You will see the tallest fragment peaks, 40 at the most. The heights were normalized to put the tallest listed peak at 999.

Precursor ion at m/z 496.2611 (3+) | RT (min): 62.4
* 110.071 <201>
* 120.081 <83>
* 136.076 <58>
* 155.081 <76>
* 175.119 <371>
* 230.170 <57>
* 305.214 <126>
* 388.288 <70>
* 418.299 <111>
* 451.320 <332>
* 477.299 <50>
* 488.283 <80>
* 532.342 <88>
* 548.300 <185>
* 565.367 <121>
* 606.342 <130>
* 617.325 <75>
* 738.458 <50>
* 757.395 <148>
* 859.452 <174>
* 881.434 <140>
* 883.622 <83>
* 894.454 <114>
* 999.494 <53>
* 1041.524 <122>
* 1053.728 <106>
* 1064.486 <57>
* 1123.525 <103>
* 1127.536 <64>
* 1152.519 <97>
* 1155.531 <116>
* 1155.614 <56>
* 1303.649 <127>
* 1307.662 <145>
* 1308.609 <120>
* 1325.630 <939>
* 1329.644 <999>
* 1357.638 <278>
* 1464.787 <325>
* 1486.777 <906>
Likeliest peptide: [TMTpro]-TAELEEALER plus a sodium ion in place of a proton (+21.982 Da), site not determined
Confidence in the match: 0.40
Precursor neutral mass: 1485.761 Da
Ion assignments: 175.119 y1 | 488.283 y4 | 617.325 y5 | 881.434 y7 | 477.299 b2 | 606.342 b3 | 999.494 b6 | 1064.486 y9-NH3 | 1486.777 parent | 305.214 cleaved tag

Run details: Sample origin: Rattus norvegicus. Sample details: material: hippocampus; time: aged (70 weeks old at start); tmt mix: ethanol gavage and water gavage rats; fraction: 8. Protein cleavage by trypsin. What were the spectra measured on? Q Exactive HF.